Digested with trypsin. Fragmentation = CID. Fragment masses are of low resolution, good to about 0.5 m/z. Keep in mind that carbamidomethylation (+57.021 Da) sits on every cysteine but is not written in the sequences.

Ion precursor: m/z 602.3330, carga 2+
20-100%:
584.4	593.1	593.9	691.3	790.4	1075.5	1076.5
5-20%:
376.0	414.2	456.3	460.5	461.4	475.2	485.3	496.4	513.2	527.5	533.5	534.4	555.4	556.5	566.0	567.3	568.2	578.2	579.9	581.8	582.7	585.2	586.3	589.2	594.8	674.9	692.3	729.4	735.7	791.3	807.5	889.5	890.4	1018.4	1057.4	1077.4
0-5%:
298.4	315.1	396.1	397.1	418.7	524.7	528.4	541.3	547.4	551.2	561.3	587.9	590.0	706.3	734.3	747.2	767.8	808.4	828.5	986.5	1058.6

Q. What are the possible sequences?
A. KGEVVSEVTGAK
Certainty: 99%
Close rivals: none

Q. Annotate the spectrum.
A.
b3+: 315.1
y4+: 376.0
b4-H2O+: 396.1
b4-NH3+: 397.1
b4+: 414.2
y5+: 475.2
a5+: 485.3
b5+: 513.2
prec-H2O++: 593.1
y7+: 691.3
y7+ 13C: 692.3
b7+: 729.4
y8+: 790.4
y8+ 13C: 791.3
b8+: 828.5
y9+: 889.5
y9+ 13C: 890.4
b10+: 986.5
y10+: 1018.4
b11+: 1057.4
y11+: 1075.5
y11+ 13C: 1076.5

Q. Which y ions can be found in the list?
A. y4, y5, y7, y8, y9, y10 and y11.